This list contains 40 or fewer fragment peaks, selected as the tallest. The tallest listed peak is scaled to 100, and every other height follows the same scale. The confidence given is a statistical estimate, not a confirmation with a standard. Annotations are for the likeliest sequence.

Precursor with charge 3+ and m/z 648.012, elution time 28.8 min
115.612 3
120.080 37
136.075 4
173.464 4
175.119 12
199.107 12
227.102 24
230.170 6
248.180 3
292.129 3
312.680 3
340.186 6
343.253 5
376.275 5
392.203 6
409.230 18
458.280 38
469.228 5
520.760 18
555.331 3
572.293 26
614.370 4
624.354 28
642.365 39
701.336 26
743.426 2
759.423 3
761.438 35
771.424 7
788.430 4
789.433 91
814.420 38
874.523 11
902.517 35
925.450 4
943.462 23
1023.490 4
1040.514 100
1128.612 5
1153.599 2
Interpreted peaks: 120.080 -> imm(F); 136.075 -> imm(Y); 175.119 -> y1; 199.107 -> PE-CO internal; 227.102 -> PE internal; 230.170 -> whole tag; 340.186 -> LPE internal; 343.253 -> b1; 392.203 -> y3-NH3; 409.230 -> y3; 458.280 -> b2; 469.228 -> PEIE internal; 520.760 -> y8²⁺; 555.331 -> b3; 572.293 -> y4; 614.370 -> a4; 624.354 -> b4-H2O; 642.365 -> b4; 701.336 -> y5; 761.438 -> a5; 771.424 -> b5-H2O; 789.433 -> b5; 814.420 -> y6; 874.523 -> a6; 902.517 -> b6; 925.450 -> y7-H2O; 943.462 -> y7; 1023.490 -> y8-NH3; 1040.514 -> y8; 1128.612 -> b8; 1153.599 -> y9
Sequence: [TMT6plex]-LDPSFLPEIEYPHR, 99%
Formula: C88[13C]4H137N20[15N]O25
Cleavages seen: 12 of 13
Precursor neutral mass: 1941.014 Da

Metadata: The sample material stems from Thermochaetoides thermophila. Protease for the digest: trypsin. The mass spectrometer used was Q Exactive Plus, with HCD as the fragmentation method.